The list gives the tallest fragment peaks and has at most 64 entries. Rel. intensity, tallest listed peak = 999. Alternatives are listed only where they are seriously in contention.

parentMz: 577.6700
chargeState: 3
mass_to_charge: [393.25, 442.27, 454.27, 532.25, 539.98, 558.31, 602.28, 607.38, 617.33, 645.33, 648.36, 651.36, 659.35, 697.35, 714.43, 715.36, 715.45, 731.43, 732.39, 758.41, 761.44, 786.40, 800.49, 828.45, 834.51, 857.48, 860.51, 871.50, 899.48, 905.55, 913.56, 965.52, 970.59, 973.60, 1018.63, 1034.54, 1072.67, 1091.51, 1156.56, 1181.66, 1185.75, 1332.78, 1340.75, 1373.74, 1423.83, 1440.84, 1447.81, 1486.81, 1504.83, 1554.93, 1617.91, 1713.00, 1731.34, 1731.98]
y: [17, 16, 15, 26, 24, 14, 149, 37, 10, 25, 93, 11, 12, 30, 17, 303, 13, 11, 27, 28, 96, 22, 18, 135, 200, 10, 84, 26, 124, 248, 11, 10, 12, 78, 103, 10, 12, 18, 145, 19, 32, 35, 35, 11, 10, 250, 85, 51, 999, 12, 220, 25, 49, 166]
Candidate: LLGN[Deamidated]M[Oxidation]IVIVLGHHLGK (0.98)
Modifications: deamidation on N4 and oxidation on M5
Molecular formula: C79H135N21O20S
Theoretical neutral mass: 1729.9913 Da
Cleavages seen: 11 of 15
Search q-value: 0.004
Order not fixed by the main ion series: G11-H12, H13-K16
Identified fragments: y4 (454.27), y6 (648.36), y7 (761.44), y8 (860.51), y9 (973.60), y10 (1072.67), y11 (1185.75), y12 (1332.78), y13 (1447.81), y14 (1504.83), y15 (1617.91), y15+++ (539.98), b6 (659.35), b7 (758.41), b8 (871.50), y14-CH4SO (1440.84)

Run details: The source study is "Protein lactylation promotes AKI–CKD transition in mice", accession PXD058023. Taxon: Mus musculus. Recorded for this sample: material: kidney. Protease for the digest: trypsin. What were the spectra measured on? timsTOF Pro. Where isotope peaks gave a fragment's charge, it was converted to its singly charged m/z.